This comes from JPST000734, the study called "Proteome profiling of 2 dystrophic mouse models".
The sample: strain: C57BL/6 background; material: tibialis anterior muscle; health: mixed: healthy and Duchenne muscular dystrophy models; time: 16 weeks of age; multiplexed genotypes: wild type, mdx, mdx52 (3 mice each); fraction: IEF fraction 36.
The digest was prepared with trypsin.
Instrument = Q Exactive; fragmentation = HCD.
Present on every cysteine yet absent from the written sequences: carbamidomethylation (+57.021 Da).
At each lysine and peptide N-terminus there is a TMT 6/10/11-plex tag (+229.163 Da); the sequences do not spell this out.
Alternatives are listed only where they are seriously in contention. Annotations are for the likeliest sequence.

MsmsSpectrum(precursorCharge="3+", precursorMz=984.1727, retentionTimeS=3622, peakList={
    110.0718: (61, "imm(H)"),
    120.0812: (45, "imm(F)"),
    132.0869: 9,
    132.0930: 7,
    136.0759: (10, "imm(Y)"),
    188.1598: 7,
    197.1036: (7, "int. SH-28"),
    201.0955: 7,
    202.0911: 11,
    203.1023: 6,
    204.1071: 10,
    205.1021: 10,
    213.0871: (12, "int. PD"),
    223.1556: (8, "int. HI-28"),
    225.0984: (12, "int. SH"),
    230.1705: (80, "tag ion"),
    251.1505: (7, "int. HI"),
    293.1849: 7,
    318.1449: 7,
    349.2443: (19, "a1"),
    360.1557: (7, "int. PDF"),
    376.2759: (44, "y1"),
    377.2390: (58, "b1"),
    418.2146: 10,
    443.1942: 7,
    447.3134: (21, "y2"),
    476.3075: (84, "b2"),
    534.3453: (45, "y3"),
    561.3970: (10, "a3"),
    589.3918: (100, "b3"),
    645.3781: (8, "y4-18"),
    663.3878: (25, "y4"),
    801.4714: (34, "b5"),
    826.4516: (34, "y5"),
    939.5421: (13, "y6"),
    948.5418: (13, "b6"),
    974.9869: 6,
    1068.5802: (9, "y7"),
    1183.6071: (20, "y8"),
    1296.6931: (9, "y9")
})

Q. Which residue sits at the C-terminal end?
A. Lysine, K.

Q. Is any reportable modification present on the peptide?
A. Yes, the peptide bears oxidation on M7.

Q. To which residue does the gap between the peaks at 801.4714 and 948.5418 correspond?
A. The gap is 147.0704, which matches phenylalanine (F), residue mass 147.0684.

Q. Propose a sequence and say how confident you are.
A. FVIPDFM(+15.99)SFTSHIDELYESAK
ID confidence: 99%

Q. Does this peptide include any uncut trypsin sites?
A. None present.

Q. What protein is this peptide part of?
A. Glutaminase kidney isoform, mitochondrial (Gls, D3Z7P3), residues 224 to 244.

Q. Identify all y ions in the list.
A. y1, y2, y3, y4, y5, y6, y7, y8 and y9.

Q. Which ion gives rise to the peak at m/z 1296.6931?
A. m/z 1296.6931: y9, the last 9 residues (IDELYESAK), charge 1+.